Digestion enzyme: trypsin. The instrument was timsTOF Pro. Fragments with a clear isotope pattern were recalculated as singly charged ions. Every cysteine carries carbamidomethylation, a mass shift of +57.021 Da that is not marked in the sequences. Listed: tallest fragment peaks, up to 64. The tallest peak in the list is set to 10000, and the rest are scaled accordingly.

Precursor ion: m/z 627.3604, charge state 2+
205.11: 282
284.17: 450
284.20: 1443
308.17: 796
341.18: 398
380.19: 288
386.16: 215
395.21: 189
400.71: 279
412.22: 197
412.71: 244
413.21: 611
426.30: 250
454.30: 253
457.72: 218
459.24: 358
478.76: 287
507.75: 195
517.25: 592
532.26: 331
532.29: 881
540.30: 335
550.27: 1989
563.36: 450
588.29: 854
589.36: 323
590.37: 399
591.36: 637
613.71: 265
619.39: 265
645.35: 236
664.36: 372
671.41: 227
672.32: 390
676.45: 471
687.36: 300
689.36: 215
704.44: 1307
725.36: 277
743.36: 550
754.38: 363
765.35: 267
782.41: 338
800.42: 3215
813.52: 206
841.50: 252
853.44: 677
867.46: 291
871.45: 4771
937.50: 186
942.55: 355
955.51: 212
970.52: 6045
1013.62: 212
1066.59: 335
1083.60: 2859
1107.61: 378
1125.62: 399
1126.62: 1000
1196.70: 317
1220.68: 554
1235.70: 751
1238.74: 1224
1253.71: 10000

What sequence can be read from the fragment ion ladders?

The precursor m/z of 627.3604 at charge 2+ translates to a neutral mass of 1252.706 Da.

y ladder from the C-terminus, baseline water + proton = 19.018:
y2 284.17: +265.15 = perhaps H + K (order unknown)
y3 413.21: +129.04 = E
y4 550.27: +137.06 = H
y6 800.42: +250.15 = perhaps H + L/I (order unknown)
y7 871.45: +71.03 = A
y8 970.52: +99.07 = V
y9 1083.60: +113.08 = L/I
y10 1196.70: +113.10 = L/I
Beyond the last y ion, up to the whole peptide (MH+): 57.01 = G

b series, N-terminal end first, starting from the mass of a proton (1.007):
b ion 284.20: +283.19 = a stretch of undetermined residues
b ion 454.30: +170.10 = perhaps A + V, or G + L/I (order unknown)
b ion 591.36: +137.06 = H
b ion 704.44: +113.08 = L/I
b ion 841.50: +137.06 = H
b ion 1107.61: +266.11 = perhaps E + H (order unknown)
Whole peptide (MH+, less water) minus the last b ion: 128.09 = K

Joining the ladders at b 1107.61 and y 284.17: 137.06 = H

The assignment is GLLVAHLHEHK, and calculation gives its mass as 1252.704 Da. The ladders do not distinguish L from I.

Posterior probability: 99%
Peak identities: 1253.71 p, 970.52 y8, 871.45 y7, 800.42 y6, 1083.60 y9, 550.27 y4, 284.20 b3, 704.44 b7, 308.17 int. VAH, 853.44 y7-H2O, 591.36 b6, 413.21 y3, 517.25 int. HLHE, 676.45 a7, 284.17 y2, 563.36 a6, 1107.61 b10, 459.24 int. AHLH, 782.41 y6-H2O, 532.26 y4-H2O, 1196.70 y10, 380.19 int. LHE, 400.71 y6(2+), 454.30 b5, 841.50 b8, 426.30 a5, 645.35 y5-H2O, 395.21 y3-H2O